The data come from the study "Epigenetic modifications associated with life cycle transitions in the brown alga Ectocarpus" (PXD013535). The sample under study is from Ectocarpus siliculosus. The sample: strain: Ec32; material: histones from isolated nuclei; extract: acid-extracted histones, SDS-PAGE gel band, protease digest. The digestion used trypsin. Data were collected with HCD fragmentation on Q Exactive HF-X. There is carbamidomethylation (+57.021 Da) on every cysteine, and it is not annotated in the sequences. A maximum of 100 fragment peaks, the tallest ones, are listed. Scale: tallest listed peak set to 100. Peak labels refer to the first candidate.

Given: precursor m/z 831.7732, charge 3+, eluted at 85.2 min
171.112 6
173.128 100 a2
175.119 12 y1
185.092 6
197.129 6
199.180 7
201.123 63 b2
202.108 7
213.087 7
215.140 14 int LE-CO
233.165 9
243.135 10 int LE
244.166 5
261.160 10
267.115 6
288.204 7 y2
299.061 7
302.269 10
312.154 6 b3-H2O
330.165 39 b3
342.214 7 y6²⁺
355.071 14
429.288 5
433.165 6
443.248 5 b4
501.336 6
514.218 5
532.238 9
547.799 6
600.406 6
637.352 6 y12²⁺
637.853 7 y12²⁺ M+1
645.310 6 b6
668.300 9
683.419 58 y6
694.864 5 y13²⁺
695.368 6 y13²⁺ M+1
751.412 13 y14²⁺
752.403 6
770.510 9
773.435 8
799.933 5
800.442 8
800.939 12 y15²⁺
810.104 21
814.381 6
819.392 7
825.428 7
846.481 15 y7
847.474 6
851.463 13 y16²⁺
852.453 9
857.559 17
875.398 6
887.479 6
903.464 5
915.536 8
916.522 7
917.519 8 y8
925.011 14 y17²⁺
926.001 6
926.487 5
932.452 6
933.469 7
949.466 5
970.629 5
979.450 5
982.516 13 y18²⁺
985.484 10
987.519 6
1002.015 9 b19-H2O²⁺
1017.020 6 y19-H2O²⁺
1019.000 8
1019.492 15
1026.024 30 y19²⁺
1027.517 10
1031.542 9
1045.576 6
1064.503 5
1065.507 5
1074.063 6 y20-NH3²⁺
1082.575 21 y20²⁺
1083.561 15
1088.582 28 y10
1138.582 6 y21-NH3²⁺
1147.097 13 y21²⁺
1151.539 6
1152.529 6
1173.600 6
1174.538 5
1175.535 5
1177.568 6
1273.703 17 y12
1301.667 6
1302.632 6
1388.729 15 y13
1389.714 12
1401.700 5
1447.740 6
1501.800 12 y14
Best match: SLELSDFTVLDGKGNAYPLANLR
P(correct): 0.99
Modified residues: none | Calculated monoisotopic mass: 2492.2911 Da | Precursor error: +2.7 ppm | Share of listed intensity explained: 55% | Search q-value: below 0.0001 | Protein's organism: Ectocarpus siliculosus | Neutral mass: 2492.298 Da | Order not shown by the fragments: S1-L2, G12-K13, G14-N15, P18-N21